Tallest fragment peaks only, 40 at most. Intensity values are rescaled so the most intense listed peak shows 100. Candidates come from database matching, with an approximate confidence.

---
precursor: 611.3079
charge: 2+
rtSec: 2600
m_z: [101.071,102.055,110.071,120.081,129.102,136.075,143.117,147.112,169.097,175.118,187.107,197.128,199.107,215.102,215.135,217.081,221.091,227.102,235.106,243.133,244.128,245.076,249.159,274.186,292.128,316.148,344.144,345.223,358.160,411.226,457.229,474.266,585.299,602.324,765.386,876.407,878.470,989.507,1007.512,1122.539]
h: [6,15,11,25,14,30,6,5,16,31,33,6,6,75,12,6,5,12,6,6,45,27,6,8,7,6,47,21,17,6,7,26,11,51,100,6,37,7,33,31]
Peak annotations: 765.39 -> y6, 215.10 -> b2, 602.32 -> y5, 344.14 -> b3, 878.47 -> y7, 1007.51 -> y8, 187.11 -> a2, 1122.54 -> y9, 175.12 -> y1, 136.08 -> imm. Y, 245.08 -> internal DE, 474.27 -> y4, 345.22 -> y3, 358.16 -> internal DEL, 102.06 -> imm. E, 585.30 -> y5-NH3, 274.19 -> y2, 292.13 -> internal YQ, 989.51 -> y8-H2O, 457.23 -> b4, 101.07 -> imm. Q, 243.13 -> internal EL, 217.08 -> internal DE-CO, 316.15 -> a3
Assignment: VDELYQEAVR
Posterior probability: 99%
Lower-ranked matches: n/a
Monoisotopic mass: 1220.6037 Da | Precursor error: -2.0 ppm | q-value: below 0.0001 | Protein match: Eukaryotic translation initiation factor 3 subunit H (eIF3h, Q9U9Q4) | Protein's organism: Drosophila melanogaster | Order taken from the database: none

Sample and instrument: Origin (species): Drosophila melanogaster. Proteins were digested with trypsin. Recorded with HCD fragmentation (instrument: Q Exactive).